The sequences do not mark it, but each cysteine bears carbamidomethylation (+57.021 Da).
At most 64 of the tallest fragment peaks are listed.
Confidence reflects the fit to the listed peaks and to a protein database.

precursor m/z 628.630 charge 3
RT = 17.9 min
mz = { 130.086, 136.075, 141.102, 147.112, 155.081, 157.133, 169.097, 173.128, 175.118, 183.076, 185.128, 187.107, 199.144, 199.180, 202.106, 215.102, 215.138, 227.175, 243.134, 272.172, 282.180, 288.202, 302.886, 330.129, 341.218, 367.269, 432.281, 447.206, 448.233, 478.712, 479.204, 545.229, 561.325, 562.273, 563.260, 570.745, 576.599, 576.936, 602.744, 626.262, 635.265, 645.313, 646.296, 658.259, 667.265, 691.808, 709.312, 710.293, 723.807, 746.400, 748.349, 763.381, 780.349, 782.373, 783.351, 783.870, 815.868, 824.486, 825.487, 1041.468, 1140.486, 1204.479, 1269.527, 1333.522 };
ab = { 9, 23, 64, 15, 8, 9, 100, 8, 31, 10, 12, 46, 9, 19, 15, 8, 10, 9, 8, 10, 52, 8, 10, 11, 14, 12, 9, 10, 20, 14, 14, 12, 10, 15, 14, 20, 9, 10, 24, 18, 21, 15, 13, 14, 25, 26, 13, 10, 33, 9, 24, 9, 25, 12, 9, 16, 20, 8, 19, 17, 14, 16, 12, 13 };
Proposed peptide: GVPALIEN(deam)DQHM(ox)NCIR, fairly high, 85%; else GVPALIENDQHM(ox)N(deam)CIR, very low, 10%
Formula: C77H126N24O27S2
Theoretical neutral mass: 1882.8666 Da
Bonds covered: 12 of 15
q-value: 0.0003
Protein: Glycogen debranching enzyme (Agl, F8VPN4)
Species: Mus musculus
Peak annotations (top candidate):
  175.118 y(1)
  288.202 y(2)
  448.233 y(3)
  562.273 y(4)
  709.312 y(5)
  545.229 y(8)^2
  1204.479 y(9)
  602.744 y(9)^2
  1333.522 y(10)
  667.265 y(10)^2
  723.807 y(11)^2
  780.349 y(12)^2
  815.868 y(13)^2
  576.599 y(14)^3
  645.313 y(5)-CH4SO
  782.373 y(6)-CH4SO
  479.204 y(7)-NH3^2
  1140.486 y(9)-CH4SO
  570.745 y(9)-CH4SO^2
  1269.527 y(10)-CH4SO
  635.265 y(10)-CH4SO^2
  658.259 y(10)-H2O^2
  691.808 y(11)-CH4SO^2
  748.349 y(12)-CH4SO^2
  783.870 y(13)-CH4SO^2
  282.180 internal PAL
  576.936 y(14)^3+i

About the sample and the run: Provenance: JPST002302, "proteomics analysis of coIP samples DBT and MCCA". The material is from Mus musculus. Sample details: treatment: anti-MCCA antibody pull-down. Digestion of the proteins employed trypsin. These are HCD spectra acquired on Q Exactive.